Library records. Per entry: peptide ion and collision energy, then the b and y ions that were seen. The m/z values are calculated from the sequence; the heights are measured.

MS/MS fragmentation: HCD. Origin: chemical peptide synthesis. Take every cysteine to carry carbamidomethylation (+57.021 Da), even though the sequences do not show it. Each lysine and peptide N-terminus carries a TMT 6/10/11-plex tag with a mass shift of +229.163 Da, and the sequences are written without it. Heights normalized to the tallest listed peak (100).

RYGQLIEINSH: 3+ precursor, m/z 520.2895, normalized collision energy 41
    156.077 ... 100 = y(1)
    193.639 ... 1 = b(1)(2+)
    243.109 ... 13 = y(2)
    303.682 ... 3 = b(3)(2+)
    357.152 ... 2 = y(3)
    367.711 ... 16 = b(4)(2+)
    386.271 ... 4 = b(1)
    424.253 ... 21 = b(5)(2+)
    480.795 ... 19 = b(6)(2+)
    545.316 ... 51 = b(7)(2+)
    601.858 ... 5 = b(8)(2+)
    606.356 ... 10 = b(3)
    658.880 ... 5 = b(9)(2+)
    734.415 ... 9 = b(4)
    847.499 ... 15 = b(5)
    960.583 ... 6 = b(6)
    1089.625 ... 14 = b(7)

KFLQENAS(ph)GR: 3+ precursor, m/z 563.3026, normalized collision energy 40
    175.119 ... 100 = y(1)
    232.140 ... 39 = y(2)
    294.218 ... 53 = b(1)(2+)
    367.752 ... 81 = b(2)(2+)
    424.294 ... 71 = b(3)(2+)
    488.323 ... 60 = b(4)(2+)
    552.845 ... 59 = b(5)(2+)
    587.428 ... 10 = b(1)
    609.866 ... 40 = b(6)(2+)
    645.385 ... 10 = b(7)(2+)
    734.497 ... 7 = b(2)
    847.581 ... 5 = b(3)
    975.639 ... 4 = b(4)

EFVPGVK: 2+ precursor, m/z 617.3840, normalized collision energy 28
    315.213 ... 1 = y(4)(2+)
    359.213 ... 16 = b(1)
    376.276 ... 11 = y(1)
    475.344 ... 1 = y(2)
    506.281 ... 21 = b(2)
    532.366 ... 3 = y(3)
    605.350 ... 74 = b(3)
    629.418 ... 100 = y(4)
    728.487 ... 10 = y(5)
    759.424 ... 2 = b(5)
    858.492 ... 6 = b(6)
    875.555 ... 11 = y(6)

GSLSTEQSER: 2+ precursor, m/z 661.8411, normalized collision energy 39
    175.119 ... 100 = y(1)
    287.192 ... 17 = b(1)
    304.162 ... 10 = y(2)
    374.224 ... 28 = b(2)
    375.175 ... 2 = y(6)(2+)
    391.194 ... 9 = y(3)
    487.308 ... 32 = b(3)
    519.252 ... 49 = y(4)
    574.340 ... 35 = b(4)
    648.295 ... 6 = y(5)
    675.387 ... 34 = b(5)
    749.342 ... 8 = y(6)
    804.430 ... 59 = b(6)
    836.374 ... 16 = y(7)
    932.489 ... 22 = b(7)
    949.458 ... 9 = y(8)
    1019.521 ... 11 = b(8)
    1036.491 ... 9 = y(9)
    1148.563 ... 22 = b(9)

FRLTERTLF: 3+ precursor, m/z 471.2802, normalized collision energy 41
    166.086 ... 100 = y(1)
    267.173 ... 62 = b(2)(2+)
    279.170 ... 12 = y(2)
    374.239 ... 18 = b(4)(2+)
    377.239 ... 61 = b(1)
    438.761 ... 65 = b(5)(2+)
    518.301 ... 50 = y(8)(2+)
    536.319 ... 39 = y(4)
    665.362 ... 36 = y(5)
    766.409 ... 82 = y(6)
    876.514 ... 30 = b(5)
    879.493 ... 48 = y(7)

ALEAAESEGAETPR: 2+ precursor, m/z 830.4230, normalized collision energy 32
    175.119 ... 17 = y(1)
    272.172 ... 39 = y(2)
    301.207 ... 100 = b(1)
    373.219 ... 60 = y(3)
    414.291 ... 63 = b(2)
    502.262 ... 5 = y(4)
    543.334 ... 99 = b(3)
    573.299 ... 5 = y(5)
    614.371 ... 52 = b(4)
    630.321 ... 68 = y(6)
    685.408 ... 44 = b(5)
    759.363 ... 10 = y(7)
    814.451 ... 66 = b(6)
    846.395 ... 56 = y(8)
    901.483 ... 22 = b(7)
    975.438 ... 26 = y(9)
    1030.525 ... 38 = b(8)
    1046.475 ... 36 = y(10)
    1087.547 ... 18 = b(9)
    1117.512 ... 67 = y(11)
    1158.584 ... 22 = b(10)
    1246.555 ... 47 = y(12)
    1287.627 ... 42 = b(11)
    1359.639 ... 50 = y(13)
    1388.674 ... 20 = b(12)
    1485.727 ... 9 = b(13)

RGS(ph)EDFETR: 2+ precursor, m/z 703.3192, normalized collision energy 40
    175.119 ... 36 = y(1)
    276.167 ... 100 = y(2)
    370.171 ... 3 = b(4)(2+)
    386.271 ... 18 = b(1)
    405.209 ... 3 = y(3)
    427.684 ... 5 = b(5)(2+)
    443.293 ... 5 = b(2)
    552.278 ... 61 = y(4)
    667.305 ... 8 = y(5)
    796.347 ... 5 = y(6)
    854.361 ... 3 = b(5)